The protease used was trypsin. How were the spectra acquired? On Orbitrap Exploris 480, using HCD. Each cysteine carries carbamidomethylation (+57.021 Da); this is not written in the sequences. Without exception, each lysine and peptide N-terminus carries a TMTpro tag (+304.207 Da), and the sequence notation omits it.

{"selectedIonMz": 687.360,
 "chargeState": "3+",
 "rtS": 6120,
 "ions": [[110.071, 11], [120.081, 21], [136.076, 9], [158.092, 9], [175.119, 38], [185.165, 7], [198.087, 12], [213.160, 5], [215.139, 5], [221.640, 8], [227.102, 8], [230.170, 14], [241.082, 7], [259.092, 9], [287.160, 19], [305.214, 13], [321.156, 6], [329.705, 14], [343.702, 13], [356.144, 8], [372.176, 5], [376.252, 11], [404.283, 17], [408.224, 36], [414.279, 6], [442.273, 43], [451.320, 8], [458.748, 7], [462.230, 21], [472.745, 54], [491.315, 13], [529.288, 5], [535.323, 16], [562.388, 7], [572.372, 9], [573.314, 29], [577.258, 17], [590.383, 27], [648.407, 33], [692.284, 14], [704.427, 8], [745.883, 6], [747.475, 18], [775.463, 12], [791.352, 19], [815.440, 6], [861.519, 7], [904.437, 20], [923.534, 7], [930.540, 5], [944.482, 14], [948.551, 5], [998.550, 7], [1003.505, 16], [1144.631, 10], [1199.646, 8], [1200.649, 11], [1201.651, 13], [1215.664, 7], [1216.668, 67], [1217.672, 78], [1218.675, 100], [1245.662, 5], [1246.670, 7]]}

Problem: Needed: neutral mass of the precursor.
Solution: Take the m/z, subtract 1.00728, multiply what remains by 3, and you get 2059.058 Da.

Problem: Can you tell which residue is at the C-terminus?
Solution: R = arginine.

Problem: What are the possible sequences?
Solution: HMIEEIVLVDDASER
Certainty: 99%

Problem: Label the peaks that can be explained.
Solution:
472.745,b5++
442.273,b1
175.119,y1
408.224,b4++
573.314,b2
462.230,y4
904.437,y8
791.352,y7
287.160,b2++
577.258,y5
1003.505,y9
692.284,y6
944.482,b5
305.214,intact tag
343.702,b3++
110.071,imm H
158.092,y1-NH3
221.640,b1++
815.440,b4
414.279,a1
529.288,b6++
372.176,internal IEE